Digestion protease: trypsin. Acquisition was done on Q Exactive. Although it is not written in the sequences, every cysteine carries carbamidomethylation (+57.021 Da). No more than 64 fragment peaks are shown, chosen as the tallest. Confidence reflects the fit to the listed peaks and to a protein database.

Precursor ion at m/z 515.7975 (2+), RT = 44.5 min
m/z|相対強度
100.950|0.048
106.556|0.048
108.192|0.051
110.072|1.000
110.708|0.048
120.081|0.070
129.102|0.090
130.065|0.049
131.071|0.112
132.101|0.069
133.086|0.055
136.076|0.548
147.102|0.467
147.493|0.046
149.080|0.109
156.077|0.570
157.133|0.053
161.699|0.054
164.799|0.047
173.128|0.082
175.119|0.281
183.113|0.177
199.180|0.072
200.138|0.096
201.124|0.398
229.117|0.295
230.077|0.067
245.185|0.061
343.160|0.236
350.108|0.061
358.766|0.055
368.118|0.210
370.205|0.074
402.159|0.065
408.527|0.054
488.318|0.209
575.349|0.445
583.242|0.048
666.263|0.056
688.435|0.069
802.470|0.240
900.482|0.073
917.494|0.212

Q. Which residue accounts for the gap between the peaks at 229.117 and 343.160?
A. The gap equals 114.043 and corresponds to asparagine (N), which has a residue mass of 114.043.

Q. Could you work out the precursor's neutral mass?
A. (m/z − 1.00728) × 2 = 1029.580 Da.

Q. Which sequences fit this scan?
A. LDNLSSLIR (confidence 99%)

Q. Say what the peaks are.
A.
- 175.12: y1
- 488.32: y4
- 575.35: y5
- 688.44: y6
- 802.47: y7
- 917.49: y8
- 229.12: b2
- 343.16: b3
- 900.48: y8-NH3
- 201.12: a2

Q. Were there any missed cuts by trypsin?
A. No site was missed.